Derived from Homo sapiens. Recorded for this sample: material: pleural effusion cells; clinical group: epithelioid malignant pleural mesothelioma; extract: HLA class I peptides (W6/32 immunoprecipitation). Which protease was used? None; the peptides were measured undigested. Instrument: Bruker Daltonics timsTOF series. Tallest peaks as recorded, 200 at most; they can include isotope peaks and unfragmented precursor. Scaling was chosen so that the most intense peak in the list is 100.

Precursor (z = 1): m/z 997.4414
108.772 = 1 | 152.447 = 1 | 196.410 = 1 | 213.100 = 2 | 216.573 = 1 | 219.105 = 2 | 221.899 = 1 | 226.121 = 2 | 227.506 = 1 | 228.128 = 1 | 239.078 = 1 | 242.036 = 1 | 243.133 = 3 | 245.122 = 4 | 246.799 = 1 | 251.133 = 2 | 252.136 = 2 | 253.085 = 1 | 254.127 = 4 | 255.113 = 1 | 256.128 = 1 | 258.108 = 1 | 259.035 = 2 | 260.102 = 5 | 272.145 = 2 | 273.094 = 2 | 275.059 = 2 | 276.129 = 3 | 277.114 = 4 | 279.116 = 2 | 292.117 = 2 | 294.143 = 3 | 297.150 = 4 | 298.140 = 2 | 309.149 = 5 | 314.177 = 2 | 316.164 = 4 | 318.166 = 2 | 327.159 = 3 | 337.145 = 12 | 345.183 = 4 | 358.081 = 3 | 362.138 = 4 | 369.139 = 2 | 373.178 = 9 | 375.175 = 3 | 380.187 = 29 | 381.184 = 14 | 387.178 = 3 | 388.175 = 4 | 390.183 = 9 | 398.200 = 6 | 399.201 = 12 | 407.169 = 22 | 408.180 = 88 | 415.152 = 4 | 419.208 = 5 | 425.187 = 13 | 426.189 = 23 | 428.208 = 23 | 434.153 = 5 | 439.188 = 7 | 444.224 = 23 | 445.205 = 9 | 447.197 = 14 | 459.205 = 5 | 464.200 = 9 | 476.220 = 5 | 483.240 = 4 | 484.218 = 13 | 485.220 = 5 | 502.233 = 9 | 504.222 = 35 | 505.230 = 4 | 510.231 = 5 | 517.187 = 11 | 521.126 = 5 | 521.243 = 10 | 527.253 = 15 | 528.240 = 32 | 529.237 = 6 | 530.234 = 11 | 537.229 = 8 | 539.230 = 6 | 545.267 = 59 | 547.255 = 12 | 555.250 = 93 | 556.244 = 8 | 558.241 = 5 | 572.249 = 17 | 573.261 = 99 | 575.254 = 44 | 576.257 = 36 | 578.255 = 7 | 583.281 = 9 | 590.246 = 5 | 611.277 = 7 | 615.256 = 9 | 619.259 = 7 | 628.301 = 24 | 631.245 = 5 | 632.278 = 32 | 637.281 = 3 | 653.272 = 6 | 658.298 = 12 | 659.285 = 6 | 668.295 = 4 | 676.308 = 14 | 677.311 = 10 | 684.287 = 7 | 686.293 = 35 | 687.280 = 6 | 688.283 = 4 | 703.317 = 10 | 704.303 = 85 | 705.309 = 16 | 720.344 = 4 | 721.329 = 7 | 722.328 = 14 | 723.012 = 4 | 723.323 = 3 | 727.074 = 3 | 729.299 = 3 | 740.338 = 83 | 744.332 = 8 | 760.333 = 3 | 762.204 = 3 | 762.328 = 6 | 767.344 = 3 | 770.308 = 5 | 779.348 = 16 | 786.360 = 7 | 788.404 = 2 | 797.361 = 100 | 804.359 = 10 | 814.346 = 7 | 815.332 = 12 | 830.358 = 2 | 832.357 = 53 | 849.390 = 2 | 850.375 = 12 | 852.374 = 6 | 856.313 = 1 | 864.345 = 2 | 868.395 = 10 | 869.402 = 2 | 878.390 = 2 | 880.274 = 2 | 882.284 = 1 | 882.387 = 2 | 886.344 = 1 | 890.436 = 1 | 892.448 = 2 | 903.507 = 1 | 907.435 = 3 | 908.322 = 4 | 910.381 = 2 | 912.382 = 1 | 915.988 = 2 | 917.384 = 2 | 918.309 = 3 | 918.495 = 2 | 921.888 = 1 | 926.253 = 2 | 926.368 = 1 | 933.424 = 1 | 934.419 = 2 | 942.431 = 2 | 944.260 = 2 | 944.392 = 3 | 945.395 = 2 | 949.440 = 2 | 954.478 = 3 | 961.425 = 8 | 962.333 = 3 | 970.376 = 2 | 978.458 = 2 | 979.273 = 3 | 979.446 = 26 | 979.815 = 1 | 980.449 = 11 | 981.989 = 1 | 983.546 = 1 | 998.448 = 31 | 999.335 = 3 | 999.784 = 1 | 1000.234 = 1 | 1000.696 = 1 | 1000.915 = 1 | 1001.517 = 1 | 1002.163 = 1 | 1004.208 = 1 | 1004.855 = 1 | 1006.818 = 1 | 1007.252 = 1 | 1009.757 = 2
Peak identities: internal AGP (226.121); b3 (258.108); internal MQ (260.102); y2-H2O (276.129); internal FM (279.116); y2 (294.143); internal AGPA (297.150); internal PAF (316.164); b4-H2O (337.145); internal GPAF (373.178); a5 (398.200); y3-H2O (407.169); b5-H2O (408.180); y3 (425.187); b5 (426.189); internal PAFM (447.197); a6 (545.267); b6-H2O (555.250); b6-H2O M+1 (556.244); y4 (572.249); b6 (573.261); internal PAFMQ (575.254); a7 (676.308); a7 M+1 (677.311); b7-H2O (686.293); b7 (704.303); b7 M+1 (705.309); y6 (740.338); y7 (797.361); a8 (804.359); b8-H2O (814.346); b8-NH3 (815.332); b8 (832.357); y8 (868.395); y8 M+1 (869.402)
Candidates, best first:
#1 EAGPAFMQF | 99%
Formula: C46H64N10O13S
Monoisotopic mass: 996.4375 Da
Precursor mass error: -3.4 ppm
Share of listed intensity explained: 52%
Cleavages seen: 7 of 8
Source protein: Signal-induced proliferation-associated protein 1 (SIPA1, Q96FS4)
Position in protein: 355-363
Organism: Homo sapiens
Order taken from the database: P4-A5